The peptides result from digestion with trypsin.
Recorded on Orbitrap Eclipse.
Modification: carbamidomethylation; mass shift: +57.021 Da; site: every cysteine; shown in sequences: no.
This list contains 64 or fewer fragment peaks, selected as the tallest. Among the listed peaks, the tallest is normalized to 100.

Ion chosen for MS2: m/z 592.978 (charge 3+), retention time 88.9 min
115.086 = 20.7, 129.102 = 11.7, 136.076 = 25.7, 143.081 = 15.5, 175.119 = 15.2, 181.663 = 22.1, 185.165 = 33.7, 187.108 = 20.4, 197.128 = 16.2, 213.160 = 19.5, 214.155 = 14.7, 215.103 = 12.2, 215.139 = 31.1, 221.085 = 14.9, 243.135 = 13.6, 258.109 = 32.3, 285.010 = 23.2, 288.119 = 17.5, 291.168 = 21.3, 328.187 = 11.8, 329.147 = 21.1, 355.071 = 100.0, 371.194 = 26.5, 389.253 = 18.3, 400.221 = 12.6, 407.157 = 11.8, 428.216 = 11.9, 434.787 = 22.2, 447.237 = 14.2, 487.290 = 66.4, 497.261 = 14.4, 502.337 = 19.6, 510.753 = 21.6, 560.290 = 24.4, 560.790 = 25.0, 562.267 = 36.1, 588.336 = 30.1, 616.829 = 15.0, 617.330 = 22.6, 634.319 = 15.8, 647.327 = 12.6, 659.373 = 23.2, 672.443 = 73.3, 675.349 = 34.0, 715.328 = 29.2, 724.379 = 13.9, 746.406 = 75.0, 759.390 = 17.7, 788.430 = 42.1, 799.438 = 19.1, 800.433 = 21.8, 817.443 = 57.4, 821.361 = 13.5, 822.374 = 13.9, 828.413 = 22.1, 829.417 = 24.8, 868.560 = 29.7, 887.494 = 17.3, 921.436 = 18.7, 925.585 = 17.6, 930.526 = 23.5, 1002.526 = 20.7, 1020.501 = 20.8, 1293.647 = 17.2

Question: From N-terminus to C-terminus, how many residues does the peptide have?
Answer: Length: 14 residues.

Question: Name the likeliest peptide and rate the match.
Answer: LEQIYQDVILDHYK [99%]

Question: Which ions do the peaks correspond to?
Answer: 788.430 = y6, 562.267 = y4, 675.349 = y5, 215.139 = a2, 371.194 = b3, 136.076 = imm(Y), 1002.526 = y8, 759.390 = y12-NH3++, 887.494 = y7, 1293.647 = y10, 447.237 = y3, 243.135 = b2, 129.102 = y1-H2O
Probably mixed in: AM[+15.9949]M[+15.9949]LVDAGVDVLVVDTAHAHNR (4+), giving 175.119 = y1, 497.261 = y4, 634.319 = y5, 921.436 = y8, 1020.501 = y9